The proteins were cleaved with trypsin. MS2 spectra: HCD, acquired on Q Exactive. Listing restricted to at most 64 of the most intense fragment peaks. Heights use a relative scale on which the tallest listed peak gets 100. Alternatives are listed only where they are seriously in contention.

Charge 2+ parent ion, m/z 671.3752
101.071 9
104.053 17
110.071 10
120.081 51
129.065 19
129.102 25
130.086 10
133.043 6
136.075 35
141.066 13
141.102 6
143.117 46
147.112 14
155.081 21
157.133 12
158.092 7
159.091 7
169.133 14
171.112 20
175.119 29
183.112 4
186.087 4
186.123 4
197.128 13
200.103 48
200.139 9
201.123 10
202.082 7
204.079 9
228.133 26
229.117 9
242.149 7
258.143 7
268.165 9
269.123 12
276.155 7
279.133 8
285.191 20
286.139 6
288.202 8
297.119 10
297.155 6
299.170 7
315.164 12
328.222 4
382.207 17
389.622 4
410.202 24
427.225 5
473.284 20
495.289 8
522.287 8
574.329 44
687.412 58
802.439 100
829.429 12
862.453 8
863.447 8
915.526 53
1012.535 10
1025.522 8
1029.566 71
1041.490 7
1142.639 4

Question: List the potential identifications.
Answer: AGALNLDITGQLR, confident

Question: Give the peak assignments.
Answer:
| m/z | ion |
|---|---|
| 175.119 | y1 |
| 288.202 | y2 |
| 473.284 | y4 |
| 574.329 | y5 |
| 687.412 | y6 |
| 802.439 | y7 |
| 915.526 | y8 |
| 1029.566 | y9 |
| 1142.639 | y10 |
| 129.065 | b2 |
| 200.103 | b3 |
| 427.225 | b5 |
| 158.092 | y1-NH3 |
| 1012.535 | y9-NH3 |
| 410.202 | b5-NH3 |
| 101.071 | a2 |
| 186.087 | int GQ |
| 200.139 | int LN-CO |
| 201.123 | int LD-CO |
| 228.133 | int LN |
| 229.117 | int LD |
| 242.149 | int QL |
| 299.170 | int ALN |

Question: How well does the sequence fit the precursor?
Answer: With a calculated m/z of 671.3779, the error comes to -4.0 ppm.

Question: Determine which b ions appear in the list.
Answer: b2, b3 and b5.

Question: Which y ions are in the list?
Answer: y1, y2, y4, y5, y6, y7, y8, y9 and y10.